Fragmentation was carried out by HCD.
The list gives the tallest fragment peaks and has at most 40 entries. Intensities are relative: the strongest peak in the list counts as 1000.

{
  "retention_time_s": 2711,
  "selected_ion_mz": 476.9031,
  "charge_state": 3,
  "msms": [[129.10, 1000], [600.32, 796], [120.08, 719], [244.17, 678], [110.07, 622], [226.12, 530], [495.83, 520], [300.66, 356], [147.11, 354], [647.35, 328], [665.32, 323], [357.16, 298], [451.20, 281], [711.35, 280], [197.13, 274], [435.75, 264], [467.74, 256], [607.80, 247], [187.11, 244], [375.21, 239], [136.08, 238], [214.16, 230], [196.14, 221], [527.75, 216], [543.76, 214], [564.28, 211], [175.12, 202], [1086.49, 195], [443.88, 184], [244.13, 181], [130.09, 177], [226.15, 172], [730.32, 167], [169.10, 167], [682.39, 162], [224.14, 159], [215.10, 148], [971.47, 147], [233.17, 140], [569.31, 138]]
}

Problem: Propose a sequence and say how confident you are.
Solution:
1) VDKDFSHPQMPK, probability 99%

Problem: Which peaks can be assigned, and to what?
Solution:
y1-H2O: 129.10
y5: 600.32
immonium F: 120.08
y2: 244.17
immonium H: 110.07
int. PQ: 226.12
y5^2: 300.66
y1: 147.11
y11^2: 665.32
int. PQM: 357.16
y10^2: 607.80
a2: 187.11
y3: 375.21
b9^2: 527.75
y9^2: 543.76
y11^3: 443.88
int. DK: 244.13
y1-NH3: 130.09
y2-H2O: 226.15
b2: 215.10
y8: 971.47